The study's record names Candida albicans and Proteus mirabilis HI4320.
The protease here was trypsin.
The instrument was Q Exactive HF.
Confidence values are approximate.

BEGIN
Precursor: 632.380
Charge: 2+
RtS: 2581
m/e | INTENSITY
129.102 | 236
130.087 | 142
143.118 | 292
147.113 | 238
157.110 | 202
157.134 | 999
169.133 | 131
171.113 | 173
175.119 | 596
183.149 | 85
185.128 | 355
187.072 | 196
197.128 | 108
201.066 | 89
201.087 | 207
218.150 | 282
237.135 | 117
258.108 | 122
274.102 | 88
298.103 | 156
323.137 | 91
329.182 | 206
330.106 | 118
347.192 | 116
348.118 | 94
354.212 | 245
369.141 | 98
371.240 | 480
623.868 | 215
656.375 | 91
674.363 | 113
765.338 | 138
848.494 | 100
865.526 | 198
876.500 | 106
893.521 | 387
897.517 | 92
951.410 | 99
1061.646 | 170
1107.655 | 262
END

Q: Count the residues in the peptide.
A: The peptide is 11 residues long.

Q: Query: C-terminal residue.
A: R = arginine.

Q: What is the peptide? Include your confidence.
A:
#1 RPLLQGVEPVR | confident, 99%

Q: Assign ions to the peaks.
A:
m/z 157.110: y1-H2O
m/z 175.119: y1
m/z 237.135: b2-NH3
m/z 354.212: y3-NH3
m/z 371.240: y3
m/z 623.868: precursor-NH3++
m/z 656.375: y6
m/z 865.526: a8
m/z 876.500: b8-NH3
m/z 893.521: b8
m/z 897.517: y8
m/z 1107.655: y10

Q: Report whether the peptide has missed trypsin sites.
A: None present.

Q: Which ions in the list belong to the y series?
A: y1, y3, y6, y8 and y10.

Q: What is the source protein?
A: Shikimate kinase 1 (aroK, B4F0B0, Proteus mirabilis), residues 120 to 130.

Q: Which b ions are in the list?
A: b8.